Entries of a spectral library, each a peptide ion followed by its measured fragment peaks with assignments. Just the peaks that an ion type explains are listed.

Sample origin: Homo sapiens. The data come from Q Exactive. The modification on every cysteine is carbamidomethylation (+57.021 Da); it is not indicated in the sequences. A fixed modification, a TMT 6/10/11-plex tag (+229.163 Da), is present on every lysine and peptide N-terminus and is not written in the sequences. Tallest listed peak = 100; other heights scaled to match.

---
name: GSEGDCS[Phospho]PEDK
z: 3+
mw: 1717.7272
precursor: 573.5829
peaks:
  102.055: 18.80  # E immonium
  173.056: 4.72  # int. GD
  199.108: 7.81  # int. PE-CO
  227.102: 14.31  # int. PE
  230.170: 86.16  # cleaved tag
  287.191: 3.98  # b1
  359.251: 3.35  # y1-NH3
  374.223: 7.91  # b2
  376.276: 100.00  # y1
  491.303: 89.22  # y2
  503.266: 24.22  # b3
  560.286: 24.51  # b4
  602.336: 49.14  # y3-H2O
  620.346: 61.03  # y3
  675.314: 89.27  # b5
  717.398: 14.94  # y4
  904.362: 5.49  # b7-H3PO4
Match confidence: 0.99

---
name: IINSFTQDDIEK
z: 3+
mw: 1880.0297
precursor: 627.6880
peaks:
  102.056: 4.82  # E immonium
  120.081: 17.05  # F immonium
  200.140: 19.65  # int. IN-CO
  228.134: 9.25  # int. IN
  230.171: 62.84  # cleaved tag
  315.260: 8.01  # a1
  343.255: 19.43  # b1
  359.250: 1.79  # y1-NH3
  376.276: 100.00  # y1
  456.339: 18.59  # b2
  487.308: 13.02  # y2-H2O
  505.319: 73.29  # y2
  570.382: 8.34  # b3
  618.403: 24.65  # y3
  639.403: 5.84  # b4-H2O
  715.420: 8.12  # y4-H2O
Match confidence: 0.90

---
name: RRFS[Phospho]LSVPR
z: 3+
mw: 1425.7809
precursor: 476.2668
peaks:
  112.087: 61.68  # R-NH3 immonium
  120.081: 33.14  # F immonium
  157.108: 14.41  # y1-H2O
  158.092: 33.62  # y1-NH3
  175.119: 67.99  # y1
  230.170: 100.00  # cleaved tag
  255.145: 77.02  # y2-NH3
  271.689: 4.66  # b2 2+
  272.171: 55.08  # y2
  354.213: 3.57  # y3-NH3
  371.239: 11.70  # y3
  458.271: 39.90  # y4
  571.355: 24.59  # y5
  640.375: 20.01  # y6-H3PO4
  787.444: 10.82  # y7-H3PO4
Match confidence: 0.99

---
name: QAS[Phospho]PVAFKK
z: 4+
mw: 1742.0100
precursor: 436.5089
peaks:
  120.081: 45.76  # F immonium
  230.171: 100.00  # cleaved tag
  330.234: 17.79  # a1
  358.229: 74.79  # b1
  367.271: 14.08  # y2 2+
  376.276: 49.43  # y1
  401.272: 10.24  # a2
  411.257: 3.02  # b2-H2O
  429.266: 14.22  # b2
  440.805: 29.55  # y3 2+
  476.324: 56.48  # y4 2+
  498.288: 46.22  # b3-H3PO4
  525.857: 7.97  # y5 2+
  576.368: 4.38  # int. AFK
  595.341: 16.80  # b4-H3PO4
  694.411: 10.83  # b5-H3PO4
Match confidence: 0.99